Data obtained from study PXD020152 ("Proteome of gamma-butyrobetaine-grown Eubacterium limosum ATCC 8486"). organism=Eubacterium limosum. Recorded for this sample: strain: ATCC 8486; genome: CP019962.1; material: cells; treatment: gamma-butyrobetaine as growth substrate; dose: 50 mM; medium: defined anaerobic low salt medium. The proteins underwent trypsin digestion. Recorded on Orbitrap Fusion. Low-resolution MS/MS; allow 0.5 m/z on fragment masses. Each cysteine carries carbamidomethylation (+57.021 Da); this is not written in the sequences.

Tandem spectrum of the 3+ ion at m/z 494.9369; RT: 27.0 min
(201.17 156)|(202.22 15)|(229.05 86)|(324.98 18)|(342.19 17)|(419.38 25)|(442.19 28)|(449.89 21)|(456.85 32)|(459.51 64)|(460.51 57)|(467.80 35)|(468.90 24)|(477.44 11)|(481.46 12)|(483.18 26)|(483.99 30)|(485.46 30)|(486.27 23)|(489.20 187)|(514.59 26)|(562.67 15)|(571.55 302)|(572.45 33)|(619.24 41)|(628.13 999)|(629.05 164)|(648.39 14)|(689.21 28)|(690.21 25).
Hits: {"DLLNEHLPEKFK": "90%"}
Calculated monoisotopic mass: 1481.7878 Da; Intensity explained: 71%; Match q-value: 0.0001; Observed mass: 1481.789 Da
Peaks accounted for:
m/z 449.89: y7^2+
m/z 514.59: y8^2+ +E
m/z 571.55: y9^2+ +N
m/z 628.13: y10^2+ +L
m/z 229.05: b2 +DL
m/z 342.19: b3 +L
m/z 201.17: a2
m/z 489.20: precursor-H2O^3+